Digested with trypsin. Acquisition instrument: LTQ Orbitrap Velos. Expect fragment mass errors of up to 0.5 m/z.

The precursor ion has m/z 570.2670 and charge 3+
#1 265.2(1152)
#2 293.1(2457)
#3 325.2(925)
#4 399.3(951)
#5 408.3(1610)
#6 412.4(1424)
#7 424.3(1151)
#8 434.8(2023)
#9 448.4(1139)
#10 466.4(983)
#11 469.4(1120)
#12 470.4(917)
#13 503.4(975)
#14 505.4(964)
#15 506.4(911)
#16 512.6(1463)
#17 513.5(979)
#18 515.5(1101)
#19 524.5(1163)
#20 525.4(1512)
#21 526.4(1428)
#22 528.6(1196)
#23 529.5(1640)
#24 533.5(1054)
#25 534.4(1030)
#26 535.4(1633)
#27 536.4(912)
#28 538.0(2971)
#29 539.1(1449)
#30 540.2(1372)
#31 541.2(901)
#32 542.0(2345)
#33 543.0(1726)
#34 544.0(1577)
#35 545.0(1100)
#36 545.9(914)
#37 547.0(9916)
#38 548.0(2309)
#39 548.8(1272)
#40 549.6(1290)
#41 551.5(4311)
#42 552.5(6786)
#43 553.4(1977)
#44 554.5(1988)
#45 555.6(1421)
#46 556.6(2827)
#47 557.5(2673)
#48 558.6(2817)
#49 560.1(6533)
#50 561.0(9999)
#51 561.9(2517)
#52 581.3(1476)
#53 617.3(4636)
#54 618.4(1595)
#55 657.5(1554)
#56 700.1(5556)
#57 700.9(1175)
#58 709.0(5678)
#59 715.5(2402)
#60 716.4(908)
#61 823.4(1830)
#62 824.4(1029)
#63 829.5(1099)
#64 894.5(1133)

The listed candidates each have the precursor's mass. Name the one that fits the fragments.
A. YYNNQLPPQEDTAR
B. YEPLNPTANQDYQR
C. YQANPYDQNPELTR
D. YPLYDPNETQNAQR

Answer: B (YEPLNPTANQDYQR).

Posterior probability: 99%
Peak labels: 547.0: y9++ | 709.0: y12++ | 617.3: b5 | 293.1: b2 | 823.4: y6 | 408.3: b7++ | 618.4: b5 isotope | 581.3: y4 | 265.2: a2 | 894.5: y7 | 824.4: y6 isotope